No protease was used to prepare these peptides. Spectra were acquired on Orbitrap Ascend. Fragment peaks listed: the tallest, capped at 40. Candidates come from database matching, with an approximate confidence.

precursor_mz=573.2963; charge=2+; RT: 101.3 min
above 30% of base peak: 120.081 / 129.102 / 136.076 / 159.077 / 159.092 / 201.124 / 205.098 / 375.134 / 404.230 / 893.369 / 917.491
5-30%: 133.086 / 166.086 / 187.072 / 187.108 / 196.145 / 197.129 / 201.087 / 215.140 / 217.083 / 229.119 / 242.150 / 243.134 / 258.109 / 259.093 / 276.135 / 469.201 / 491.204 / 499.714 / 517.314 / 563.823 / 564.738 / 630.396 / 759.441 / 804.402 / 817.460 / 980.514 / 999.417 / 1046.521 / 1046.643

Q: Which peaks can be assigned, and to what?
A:
m/z 205.098: y1+
m/z 276.135: y2+
m/z 404.230: y3+
m/z 517.314: y4+
m/z 630.396: y5+
m/z 759.441: y6+
m/z 187.072: b2+
m/z 258.109: b3+
m/z 159.077: a2+
m/z 159.092: imm W

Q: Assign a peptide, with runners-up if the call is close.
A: DAAEEIIKAW
Chance of being right: 99%

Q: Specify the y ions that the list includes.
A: y1, y2, y3, y4, y5 and y6.